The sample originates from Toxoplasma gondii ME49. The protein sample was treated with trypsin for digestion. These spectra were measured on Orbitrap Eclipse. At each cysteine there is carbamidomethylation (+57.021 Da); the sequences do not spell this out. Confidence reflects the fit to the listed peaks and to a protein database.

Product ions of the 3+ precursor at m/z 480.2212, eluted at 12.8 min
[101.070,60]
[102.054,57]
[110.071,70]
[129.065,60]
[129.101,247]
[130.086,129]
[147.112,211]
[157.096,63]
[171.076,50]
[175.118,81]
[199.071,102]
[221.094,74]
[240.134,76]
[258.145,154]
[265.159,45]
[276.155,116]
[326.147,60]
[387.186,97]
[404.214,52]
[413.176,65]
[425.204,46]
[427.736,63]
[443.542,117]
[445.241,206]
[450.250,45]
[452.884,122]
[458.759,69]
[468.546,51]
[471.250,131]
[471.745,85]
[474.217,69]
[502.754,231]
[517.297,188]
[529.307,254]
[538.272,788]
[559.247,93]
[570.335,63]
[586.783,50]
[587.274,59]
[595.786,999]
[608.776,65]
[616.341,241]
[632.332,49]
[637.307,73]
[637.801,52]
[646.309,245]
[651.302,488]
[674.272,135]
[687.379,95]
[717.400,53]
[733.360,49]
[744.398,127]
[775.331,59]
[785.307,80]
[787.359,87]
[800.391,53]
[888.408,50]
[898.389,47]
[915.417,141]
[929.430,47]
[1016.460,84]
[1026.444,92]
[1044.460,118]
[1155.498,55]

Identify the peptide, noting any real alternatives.
M[Oxidation]TDADRTDLQEK
Confidence in the match: 99%

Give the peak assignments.
147.112 is y1+; 276.155 is y2+; 404.214 is y3+; 517.297 is y4+; 445.241 is y7++; 502.754 is y8++; 538.272 is y9++; 595.786 is y10++; 646.309 is y11++; 129.101 is y1-H2O+; 130.086 is y1-NH3+; 258.145 is y2-H2O+; 387.186 is y3-NH3+; 586.783 is y10-H2O++; 587.274 is y10-NH3++; 637.307 is y11-H2O++; 637.801 is y11-NH3++; 221.094 is a2+; 474.217 is parent-H2O+++; 101.070 is imm. Q; 102.054 is imm. E
Probably co-isolated: GGTGASPVTGR, charge 2, m/z 480.25; its peaks: 175.118 is y1+; 529.307 is y5+; 616.341 is y6+; 687.379 is y7+; 744.398 is y8+